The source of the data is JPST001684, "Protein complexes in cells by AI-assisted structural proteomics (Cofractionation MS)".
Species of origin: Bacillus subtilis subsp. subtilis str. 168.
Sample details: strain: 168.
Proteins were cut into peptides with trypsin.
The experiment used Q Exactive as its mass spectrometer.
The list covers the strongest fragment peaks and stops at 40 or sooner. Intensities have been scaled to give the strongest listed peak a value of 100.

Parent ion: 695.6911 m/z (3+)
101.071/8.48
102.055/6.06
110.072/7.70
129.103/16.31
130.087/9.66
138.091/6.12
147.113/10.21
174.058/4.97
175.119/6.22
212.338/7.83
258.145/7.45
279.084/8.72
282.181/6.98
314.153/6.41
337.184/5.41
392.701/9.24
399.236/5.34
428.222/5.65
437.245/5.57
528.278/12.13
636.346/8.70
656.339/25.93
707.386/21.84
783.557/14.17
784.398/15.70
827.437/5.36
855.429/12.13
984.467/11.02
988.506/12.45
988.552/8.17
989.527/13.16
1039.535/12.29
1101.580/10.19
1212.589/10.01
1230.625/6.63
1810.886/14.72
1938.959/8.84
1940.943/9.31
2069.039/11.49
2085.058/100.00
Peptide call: RIEEQQAELDE[Methyl]IRGEQK
Certainty: long shot, 35%
Could also be: RIEEQQAELDEIRGE[Methyl]QK (long shot, 35%); RIEEQQAELDEIR[Methyl]GEQK (long shot, 20%)
Localization is not certain.
Precursor neutral mass: 2084.051 Da
Peak identities for the leading candidate: immonium Q = 101.071; immonium E = 102.055; y1-H2O = 129.103; y1-NH3 = 130.087; y2²⁺ = 138.091; y1 = 147.113; y2-NH3 = 258.145; b6²⁺ = 392.701; b3 = 399.236; b7²⁺ = 428.222; y7²⁺ = 437.245; b4 = 528.278; b5 = 656.339; b6 = 784.398; a7 = 827.437; b7 = 855.429; b8 = 984.467; y8 = 988.506; y9 = 1101.580; b10 = 1212.589; y10 = 1230.625; b15 = 1810.886; b16 = 1938.959; p = 2085.058